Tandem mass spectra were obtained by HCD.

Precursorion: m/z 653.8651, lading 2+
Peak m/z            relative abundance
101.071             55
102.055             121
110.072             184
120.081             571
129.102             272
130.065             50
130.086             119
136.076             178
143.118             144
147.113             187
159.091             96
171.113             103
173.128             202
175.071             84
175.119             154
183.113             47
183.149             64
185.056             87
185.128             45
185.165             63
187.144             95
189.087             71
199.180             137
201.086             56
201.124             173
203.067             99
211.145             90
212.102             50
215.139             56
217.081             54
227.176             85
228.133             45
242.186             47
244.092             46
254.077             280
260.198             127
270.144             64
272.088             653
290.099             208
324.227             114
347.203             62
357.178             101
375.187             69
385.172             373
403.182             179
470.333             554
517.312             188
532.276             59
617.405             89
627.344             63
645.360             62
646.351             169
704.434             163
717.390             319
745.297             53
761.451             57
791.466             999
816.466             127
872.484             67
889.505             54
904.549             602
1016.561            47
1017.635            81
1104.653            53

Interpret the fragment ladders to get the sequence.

Converting the precursor at m/z 653.8651 (2+) to neutral mass gives 1305.716 Da.

In the y series, reading runs from the C-terminus and begins at water plus a proton (19.018):
y1 147.113: +128.095 = K
y2 260.198: +113.085 = L/I
y4 470.333: +210.135 = possibly L/I + P (order not shown)
y5 617.405: +147.072 = F
y6 704.434: +87.029 = S
y7 791.466: +87.032 = S
y8 904.549: +113.083 = L/I
y9 1017.635: +113.086 = L/I
MH+ exceeds the last y ion by 289.09, corresponding to possibly C(+57.02) + E (order not shown)

Starting from a proton (1.007), the b series reads from the N-terminus:
b2 203.067: +202.060 = possibly A + M, or D + S (order not shown)
b3 290.099: +87.032 = S
b4 403.182: +113.083 = L/I

Together the steps give [gap 202.060]SLLSSF[gap 210.135]LK, with each open stretch written as its mass. Leu and Ile weigh the same, so both are written L.

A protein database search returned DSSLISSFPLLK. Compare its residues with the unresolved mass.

- DS: calculated 202.059, observed 202.060
- PL: calculated 210.137, observed 210.135
Its calculated mass is 1305.718 Da, and the precursor gives 1305.716.

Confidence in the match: 99%
Explained peaks: [(120.081, "immonium F"), (129.102, "y1-H2O"), (130.086, "y1-NH3"), (147.113, "y1"), (173.128, "internal SL-CO"), (175.071, "a2"), (183.113, "internal SL-H2O"), (183.149, "internal PL-CO"), (185.056, "b2-H2O"), (199.180, "internal LI-CO"), (201.124, "internal SL"), (203.067, "b2"), (211.145, "internal PL"), (227.176, "internal LI"), (242.186, "y2-H2O"), (260.198, "y2"), (272.088, "b3-H2O"), (290.099, "b3"), (324.227, "internal PLL"), (375.187, "a4"), (385.172, "b4-H2O"), (403.182, "b4"), (470.333, "y4"), (617.405, "y5"), (704.434, "y6"), (791.466, "y7"), (904.549, "y8"), (1017.635, "y9")]